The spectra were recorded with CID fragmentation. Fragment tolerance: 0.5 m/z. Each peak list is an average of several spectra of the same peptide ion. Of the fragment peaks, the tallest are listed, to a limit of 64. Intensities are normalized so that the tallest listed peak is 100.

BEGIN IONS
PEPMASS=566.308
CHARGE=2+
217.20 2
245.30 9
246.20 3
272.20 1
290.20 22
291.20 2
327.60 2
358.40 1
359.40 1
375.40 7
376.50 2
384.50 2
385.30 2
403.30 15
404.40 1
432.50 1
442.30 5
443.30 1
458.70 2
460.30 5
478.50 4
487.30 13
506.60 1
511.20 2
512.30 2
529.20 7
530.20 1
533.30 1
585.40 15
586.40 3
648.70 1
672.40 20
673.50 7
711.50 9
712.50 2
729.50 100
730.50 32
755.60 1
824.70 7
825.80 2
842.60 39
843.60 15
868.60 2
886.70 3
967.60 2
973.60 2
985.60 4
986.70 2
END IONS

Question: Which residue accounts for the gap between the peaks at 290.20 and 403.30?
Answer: Observed difference: 113.10. Matching residue: leucine or isoleucine (L/I). Residue mass: 113.08.

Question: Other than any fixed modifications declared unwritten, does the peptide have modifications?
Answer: No.

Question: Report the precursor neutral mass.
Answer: 1130.601 Da. Working: subtract the proton mass 1.00728 from the m/z, then multiply by 2.

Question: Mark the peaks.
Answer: y5 585.40, y6 +S 672.40, y7 +G 729.50, y8 +L 842.60, y9 +M 973.60, y9^2 487.30, b3 +TGM 290.20, b4 +L 403.30, b5 +G 460.30, b10 985.60, y7-H2O 711.50, y8-H2O 824.70, b3-H2O 272.20, b4-H2O 385.30, b5-H2O 442.30, b9-H2O 868.60, b10-H2O 967.60, a4 375.40, b4 13C 404.40, b5-H2O 13C 443.30, y5 13C 586.40, y6 13C 673.50, y7 13C 730.50, y8-H2O 13C 825.80, y8 13C 843.60, b10 13C 986.70

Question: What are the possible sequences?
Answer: {"TGMLGSPEIVK": 0.99}

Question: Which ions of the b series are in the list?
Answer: b3, b4, b5 and b10.

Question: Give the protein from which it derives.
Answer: Putative hydroxymethylpyrimidine/phosphomethylpyrimidine kinase 2 (SPBP8B7.18c, O94266), residues 110 to 120.